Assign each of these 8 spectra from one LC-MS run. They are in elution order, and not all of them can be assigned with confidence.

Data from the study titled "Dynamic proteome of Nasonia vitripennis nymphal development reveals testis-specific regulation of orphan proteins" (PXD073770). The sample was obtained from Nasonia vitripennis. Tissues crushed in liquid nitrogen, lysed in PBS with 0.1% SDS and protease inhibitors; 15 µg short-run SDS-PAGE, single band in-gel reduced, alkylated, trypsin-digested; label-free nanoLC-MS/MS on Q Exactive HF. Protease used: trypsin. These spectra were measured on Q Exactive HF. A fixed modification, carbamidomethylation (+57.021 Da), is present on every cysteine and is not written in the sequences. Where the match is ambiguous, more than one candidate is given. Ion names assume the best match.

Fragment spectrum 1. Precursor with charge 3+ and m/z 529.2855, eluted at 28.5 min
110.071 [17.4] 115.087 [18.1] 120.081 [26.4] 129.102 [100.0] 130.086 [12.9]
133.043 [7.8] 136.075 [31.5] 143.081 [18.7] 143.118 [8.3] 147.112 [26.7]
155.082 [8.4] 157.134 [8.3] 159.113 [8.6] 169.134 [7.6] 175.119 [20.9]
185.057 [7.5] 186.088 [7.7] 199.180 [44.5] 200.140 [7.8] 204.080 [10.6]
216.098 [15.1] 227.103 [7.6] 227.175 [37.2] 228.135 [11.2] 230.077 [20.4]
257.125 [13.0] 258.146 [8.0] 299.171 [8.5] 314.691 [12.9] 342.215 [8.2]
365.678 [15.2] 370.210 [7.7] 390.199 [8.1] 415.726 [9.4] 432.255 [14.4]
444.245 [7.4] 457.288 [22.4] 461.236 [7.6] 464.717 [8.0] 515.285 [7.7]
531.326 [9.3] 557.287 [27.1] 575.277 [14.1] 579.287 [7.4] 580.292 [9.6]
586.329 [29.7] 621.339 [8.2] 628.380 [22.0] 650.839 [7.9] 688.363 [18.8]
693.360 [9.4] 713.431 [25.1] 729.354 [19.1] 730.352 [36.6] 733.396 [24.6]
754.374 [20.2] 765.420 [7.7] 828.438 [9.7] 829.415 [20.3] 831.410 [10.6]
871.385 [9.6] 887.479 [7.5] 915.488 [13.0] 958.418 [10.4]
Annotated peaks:
147.112: y1 +K
457.288: y4 +GRP
586.329: y5 +E
733.396: y6 +F
415.726: y7++ +P
887.479: y8 +G
444.245: y8++
557.287: y10++ +PE
621.339: y11++ +K
230.077: b2 +DN
754.374: b7
129.102: y1-H2O
130.086: y1-NH3
120.081: imm. F
Candidate: DNLKPEGPFEGRPK via the M+2 peak
Confidence: high, 90%

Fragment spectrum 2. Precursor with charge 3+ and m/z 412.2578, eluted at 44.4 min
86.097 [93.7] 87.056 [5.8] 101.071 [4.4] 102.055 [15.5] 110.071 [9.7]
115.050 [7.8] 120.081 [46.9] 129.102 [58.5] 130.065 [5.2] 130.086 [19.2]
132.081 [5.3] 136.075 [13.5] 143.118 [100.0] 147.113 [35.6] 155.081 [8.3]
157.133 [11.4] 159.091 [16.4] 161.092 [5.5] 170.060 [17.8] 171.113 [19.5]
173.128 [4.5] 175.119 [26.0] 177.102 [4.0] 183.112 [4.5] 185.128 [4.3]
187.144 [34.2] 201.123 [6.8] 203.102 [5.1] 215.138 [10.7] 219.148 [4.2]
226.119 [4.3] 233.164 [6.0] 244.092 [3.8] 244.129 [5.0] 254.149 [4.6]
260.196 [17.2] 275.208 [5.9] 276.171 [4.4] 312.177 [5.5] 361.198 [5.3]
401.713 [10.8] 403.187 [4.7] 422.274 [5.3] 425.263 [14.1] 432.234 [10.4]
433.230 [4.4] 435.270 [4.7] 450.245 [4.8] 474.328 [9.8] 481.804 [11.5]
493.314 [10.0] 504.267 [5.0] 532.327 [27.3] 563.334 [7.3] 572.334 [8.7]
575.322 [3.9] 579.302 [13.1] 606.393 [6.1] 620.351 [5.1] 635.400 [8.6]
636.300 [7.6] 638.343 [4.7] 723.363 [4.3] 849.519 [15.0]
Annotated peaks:
147.113: y1 +K
275.208: y2 +K
422.274: y3 +F
493.314: y4 +A
606.393: y5 +L
849.519: y7 +DK
425.263: y7++
481.804: y8++ +L
532.327: y9++ +T
171.113: b2 +GL
129.102: y1-H2O
130.086: y1-NH3
254.149: b3-H2O
143.118: a2
157.133: LA-CO internal
185.128: LA internal
187.144: LT-CO internal
215.138: LT internal
244.129: DK internal
276.171: FK internal
86.097: imm. L/I
120.081: imm. F
Candidate: GLTLDKLAFKK via the M+1 peak
Confidence: very high, 99%

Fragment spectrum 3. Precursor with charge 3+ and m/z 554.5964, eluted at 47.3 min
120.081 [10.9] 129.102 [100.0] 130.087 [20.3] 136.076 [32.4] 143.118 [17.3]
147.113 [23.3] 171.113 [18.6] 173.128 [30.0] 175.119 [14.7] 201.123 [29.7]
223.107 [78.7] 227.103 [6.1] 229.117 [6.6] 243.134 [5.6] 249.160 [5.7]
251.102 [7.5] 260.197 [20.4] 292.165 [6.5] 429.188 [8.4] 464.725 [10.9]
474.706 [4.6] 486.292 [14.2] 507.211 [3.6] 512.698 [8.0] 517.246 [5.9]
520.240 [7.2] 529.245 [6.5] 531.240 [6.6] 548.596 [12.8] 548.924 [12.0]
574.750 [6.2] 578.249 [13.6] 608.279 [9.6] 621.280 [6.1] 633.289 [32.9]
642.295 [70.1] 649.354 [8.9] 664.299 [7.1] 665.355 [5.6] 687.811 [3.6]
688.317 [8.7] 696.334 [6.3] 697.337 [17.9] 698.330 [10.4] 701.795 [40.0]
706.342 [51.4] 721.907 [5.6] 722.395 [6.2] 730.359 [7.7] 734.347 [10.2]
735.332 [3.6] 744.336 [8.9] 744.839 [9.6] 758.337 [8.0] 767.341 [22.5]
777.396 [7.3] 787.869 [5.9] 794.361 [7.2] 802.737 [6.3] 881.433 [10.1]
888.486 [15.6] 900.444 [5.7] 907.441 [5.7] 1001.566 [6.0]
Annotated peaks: no ion series assigned
Candidate: no reliable match

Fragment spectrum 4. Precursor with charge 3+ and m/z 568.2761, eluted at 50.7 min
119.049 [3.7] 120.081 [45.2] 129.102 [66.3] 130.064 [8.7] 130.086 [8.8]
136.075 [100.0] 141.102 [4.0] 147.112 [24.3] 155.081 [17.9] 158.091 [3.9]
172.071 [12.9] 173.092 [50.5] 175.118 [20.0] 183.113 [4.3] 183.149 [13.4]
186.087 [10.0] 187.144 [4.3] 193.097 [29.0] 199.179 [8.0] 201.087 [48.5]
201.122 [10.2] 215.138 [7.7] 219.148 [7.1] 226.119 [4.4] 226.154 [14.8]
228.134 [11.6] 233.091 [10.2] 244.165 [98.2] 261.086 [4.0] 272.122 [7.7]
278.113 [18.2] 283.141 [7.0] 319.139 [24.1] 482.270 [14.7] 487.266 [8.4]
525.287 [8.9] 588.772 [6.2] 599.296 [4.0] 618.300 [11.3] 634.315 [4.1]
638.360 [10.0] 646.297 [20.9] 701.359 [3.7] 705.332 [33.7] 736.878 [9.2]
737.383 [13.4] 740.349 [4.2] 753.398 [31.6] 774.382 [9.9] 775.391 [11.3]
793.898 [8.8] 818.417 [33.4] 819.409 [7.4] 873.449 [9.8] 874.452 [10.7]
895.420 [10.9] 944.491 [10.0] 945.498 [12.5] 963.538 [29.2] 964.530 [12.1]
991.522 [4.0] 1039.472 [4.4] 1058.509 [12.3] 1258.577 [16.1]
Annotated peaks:
147.112: y1 +K
244.165: y2 +P
991.522: y8
201.087: b2 +AE
272.122: b3 +A
129.102: y1-H2O
130.086: y1-NH3
226.154: y2-H2O
173.092: a2
120.081: imm. F
136.075: imm. Y
Candidate: AEAEYFNNYLKDPK via the M+1 peak
Confidence: moderate, 65%

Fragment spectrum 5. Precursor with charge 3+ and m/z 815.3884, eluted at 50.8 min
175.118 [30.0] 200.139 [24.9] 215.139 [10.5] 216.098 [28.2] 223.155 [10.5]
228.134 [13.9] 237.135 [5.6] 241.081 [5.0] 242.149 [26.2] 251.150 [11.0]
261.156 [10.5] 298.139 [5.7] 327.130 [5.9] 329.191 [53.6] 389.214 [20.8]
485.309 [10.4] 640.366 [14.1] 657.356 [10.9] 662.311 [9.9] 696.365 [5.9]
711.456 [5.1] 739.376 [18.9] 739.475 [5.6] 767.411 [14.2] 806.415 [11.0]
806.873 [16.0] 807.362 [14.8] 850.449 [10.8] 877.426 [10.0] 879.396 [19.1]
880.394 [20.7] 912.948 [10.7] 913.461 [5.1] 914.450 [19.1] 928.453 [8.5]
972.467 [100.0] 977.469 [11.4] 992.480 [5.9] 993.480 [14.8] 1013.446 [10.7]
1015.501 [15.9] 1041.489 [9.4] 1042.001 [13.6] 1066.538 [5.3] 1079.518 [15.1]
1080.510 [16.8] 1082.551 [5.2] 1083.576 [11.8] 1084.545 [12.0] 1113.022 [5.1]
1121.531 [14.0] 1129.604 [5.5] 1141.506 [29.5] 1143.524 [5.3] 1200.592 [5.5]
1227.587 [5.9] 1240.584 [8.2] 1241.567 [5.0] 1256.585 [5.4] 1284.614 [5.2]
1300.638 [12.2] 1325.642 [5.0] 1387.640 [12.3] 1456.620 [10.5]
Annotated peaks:
261.156: y2 +NK
389.214: y3 +Q
696.365: y6 +GHI
767.411: y7 +A
914.450: y8 +M(ox)
228.134: b2 +NI
928.453: b8
1256.585: b11 +AQE
850.449: y8-CH4SO
200.139: a2
Candidate: NIESHFLSAQECIM(ox)AGHIQNK via the M+1 peak
Confidence: high, 90%

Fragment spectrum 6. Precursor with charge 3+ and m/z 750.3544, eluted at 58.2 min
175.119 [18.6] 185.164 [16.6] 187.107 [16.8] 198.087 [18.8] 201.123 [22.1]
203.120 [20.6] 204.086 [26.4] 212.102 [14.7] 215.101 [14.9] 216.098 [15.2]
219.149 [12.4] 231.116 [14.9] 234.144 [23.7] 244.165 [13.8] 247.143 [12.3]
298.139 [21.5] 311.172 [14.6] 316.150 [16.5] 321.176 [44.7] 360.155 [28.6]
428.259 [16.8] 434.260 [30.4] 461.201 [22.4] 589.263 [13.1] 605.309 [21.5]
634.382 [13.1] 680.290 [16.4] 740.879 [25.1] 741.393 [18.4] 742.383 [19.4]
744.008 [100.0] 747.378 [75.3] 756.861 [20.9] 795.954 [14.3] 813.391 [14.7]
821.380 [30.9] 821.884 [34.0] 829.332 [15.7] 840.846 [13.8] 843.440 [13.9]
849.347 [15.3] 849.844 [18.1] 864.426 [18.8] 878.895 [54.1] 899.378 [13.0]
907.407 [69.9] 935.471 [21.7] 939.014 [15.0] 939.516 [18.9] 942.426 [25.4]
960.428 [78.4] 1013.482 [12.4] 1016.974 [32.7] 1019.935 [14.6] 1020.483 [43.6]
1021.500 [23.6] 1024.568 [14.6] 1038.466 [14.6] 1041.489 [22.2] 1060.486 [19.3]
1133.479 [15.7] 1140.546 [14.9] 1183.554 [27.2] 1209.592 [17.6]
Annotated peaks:
234.144: y2 +SK
321.176: y3 +S
434.260: y4 +I
634.382: y6 +TV
864.426: y8 +DD
935.471: y9 +A
756.861: y13++
821.380: y14++ +E
878.895: y15++ +D
960.428: y16++ +Y
1016.974: y17++ +I
1060.486: y18++ +S
216.098: b2 +QS
198.087: b2-H2O
311.172: b3-H2O
589.263: b5-H2O
1133.479: b9-NH3
849.347: b14-H2O++
849.844: b14-NH3++
899.378: b15-NH3++
744.008: precursor-H2O+++
298.139: DTV-H2O internal
316.150: DTV internal
821.884: y14++ M+1
Candidate: QSIYDEEREYADDTVISSK via the M+1 peak
Confidence: high, 90%

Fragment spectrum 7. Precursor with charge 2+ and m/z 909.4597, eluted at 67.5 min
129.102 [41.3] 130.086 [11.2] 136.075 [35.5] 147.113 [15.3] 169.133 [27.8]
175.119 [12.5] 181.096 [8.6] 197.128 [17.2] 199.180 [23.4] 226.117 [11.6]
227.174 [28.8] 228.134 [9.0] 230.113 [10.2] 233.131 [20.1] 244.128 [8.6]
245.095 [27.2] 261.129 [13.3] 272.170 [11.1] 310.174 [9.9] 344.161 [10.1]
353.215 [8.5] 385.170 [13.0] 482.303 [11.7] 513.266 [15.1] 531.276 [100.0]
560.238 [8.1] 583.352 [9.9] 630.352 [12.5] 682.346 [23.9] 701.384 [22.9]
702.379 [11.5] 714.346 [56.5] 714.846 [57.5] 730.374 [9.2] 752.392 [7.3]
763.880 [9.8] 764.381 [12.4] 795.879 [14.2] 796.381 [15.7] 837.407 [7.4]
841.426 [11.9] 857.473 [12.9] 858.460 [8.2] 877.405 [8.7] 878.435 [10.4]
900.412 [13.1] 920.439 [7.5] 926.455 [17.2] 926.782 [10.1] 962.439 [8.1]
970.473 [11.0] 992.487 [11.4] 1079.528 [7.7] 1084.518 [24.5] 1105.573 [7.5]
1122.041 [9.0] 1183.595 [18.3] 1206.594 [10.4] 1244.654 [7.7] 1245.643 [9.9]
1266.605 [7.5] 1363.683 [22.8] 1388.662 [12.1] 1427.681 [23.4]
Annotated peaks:
175.119: y1 +R
272.170: y2 +P
482.303: y4 +PL
583.352: y5 +T
841.426: y7 +EE
970.473: y8 +E
1084.518: y9 +N
1183.595: y10 +V
1427.681: y12 +PM(ox)
714.346: y12++
795.879: y13++ +Y
227.174: b2 +LL
1363.683: y12-CH4SO
682.346: y12-CH4SO++
199.180: a2
344.161: PM(ox)V internal
136.075: imm. Y
714.846: y12++ M+1
796.381: y13++ M+1
Candidate: LLYPM(ox)VNEEETPLPR via the M+1 peak
Confidence: very high, 98%

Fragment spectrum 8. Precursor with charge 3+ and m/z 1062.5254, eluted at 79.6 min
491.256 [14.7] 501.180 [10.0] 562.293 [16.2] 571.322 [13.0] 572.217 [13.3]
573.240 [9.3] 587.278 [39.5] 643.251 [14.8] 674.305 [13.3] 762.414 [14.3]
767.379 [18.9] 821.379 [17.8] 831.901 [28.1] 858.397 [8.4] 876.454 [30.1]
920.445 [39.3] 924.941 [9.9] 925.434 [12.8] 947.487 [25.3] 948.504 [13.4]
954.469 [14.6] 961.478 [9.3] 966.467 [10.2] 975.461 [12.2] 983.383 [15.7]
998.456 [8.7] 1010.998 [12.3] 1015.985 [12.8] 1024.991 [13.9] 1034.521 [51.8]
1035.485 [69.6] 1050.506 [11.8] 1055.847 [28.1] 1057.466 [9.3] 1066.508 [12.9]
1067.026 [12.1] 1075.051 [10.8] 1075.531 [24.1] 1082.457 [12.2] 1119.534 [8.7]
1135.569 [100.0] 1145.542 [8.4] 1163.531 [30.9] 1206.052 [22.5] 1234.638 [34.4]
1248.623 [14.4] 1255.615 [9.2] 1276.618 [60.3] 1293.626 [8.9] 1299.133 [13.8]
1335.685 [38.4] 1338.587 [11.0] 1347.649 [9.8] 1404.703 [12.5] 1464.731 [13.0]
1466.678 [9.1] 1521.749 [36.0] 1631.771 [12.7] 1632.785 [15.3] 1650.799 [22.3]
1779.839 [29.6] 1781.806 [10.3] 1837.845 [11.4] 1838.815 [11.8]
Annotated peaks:
491.256: y5
562.293: y6 +A
762.414: y8 +SL
876.454: y9 +N
947.487: y10 +A
1034.521: y11 +S
1135.569: y12 +T
1234.638: y13 +V
1335.685: y14 +T
1464.731: y15 +E
1521.749: y16 +G
1650.799: y17 +E
1779.839: y18 +E
954.469: y19++ +K
1010.998: y20++ +L
1075.051: y21++ +Q
1255.615: y24++ +FVD
1299.133: y25++ +S
587.278: b5
674.305: b6 +S
821.379: b7 +F
920.445: b8 +V
1035.485: b9 +D
1163.531: b10 +Q
1276.618: b11 +L
1404.703: b12 +K
767.379: b13++ +E
831.901: b14++ +E
924.941: b16++ +GE
975.461: b17++ +T
1024.991: b18++ +V
1632.785: y17-H2O
1347.649: y26-H2O++
1015.985: b18-H2O++
1066.508: b19-H2O++
1248.623: a11
1055.847: precursor-H2O+++
925.434: b16++ M+1
Candidate: SRDIDSFVDQLKEEGETVTSANSLASAGTR via the M+2 peak
Confidence: very high, 99%